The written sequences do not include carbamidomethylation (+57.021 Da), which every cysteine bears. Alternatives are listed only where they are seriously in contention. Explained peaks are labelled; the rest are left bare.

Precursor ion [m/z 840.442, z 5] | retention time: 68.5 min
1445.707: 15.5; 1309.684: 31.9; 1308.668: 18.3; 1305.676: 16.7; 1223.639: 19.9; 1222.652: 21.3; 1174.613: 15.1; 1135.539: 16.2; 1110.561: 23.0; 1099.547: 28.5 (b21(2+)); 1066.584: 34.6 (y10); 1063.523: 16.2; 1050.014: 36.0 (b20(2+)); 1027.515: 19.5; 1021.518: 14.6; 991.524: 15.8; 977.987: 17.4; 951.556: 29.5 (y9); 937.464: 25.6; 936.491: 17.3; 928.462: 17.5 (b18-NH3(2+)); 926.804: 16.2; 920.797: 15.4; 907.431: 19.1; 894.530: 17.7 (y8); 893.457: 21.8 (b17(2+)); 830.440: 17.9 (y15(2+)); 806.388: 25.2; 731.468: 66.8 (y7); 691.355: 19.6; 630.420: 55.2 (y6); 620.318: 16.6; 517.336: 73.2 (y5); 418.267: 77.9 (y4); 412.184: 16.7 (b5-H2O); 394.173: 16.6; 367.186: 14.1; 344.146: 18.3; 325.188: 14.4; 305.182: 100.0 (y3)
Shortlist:
- SGPSTPHVNFLLDSHPVSPEVIVEHTLNQN[Deamidated]GYTLVITGK 85%
Modifications: deamidation on N30 | Chemical formula: C188H293N49O60 | Calculated monoisotopic mass: 4197.1382 Da | Neutral mass: 4197.174 Da | Order taken from the database: S1-V17, S18-E20, I22-E24, H25-Q29, T37-K39

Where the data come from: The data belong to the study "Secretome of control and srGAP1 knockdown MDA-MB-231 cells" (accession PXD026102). Species of origin: Homo sapiens. Sample conditions: strain: MDA-MB-231; material: conditioned medium (secretome); health: breast cancer; time: 48 h conditioning. Digestion was done with trypsin. Measurements were performed with Q Exactive HF as the instrument.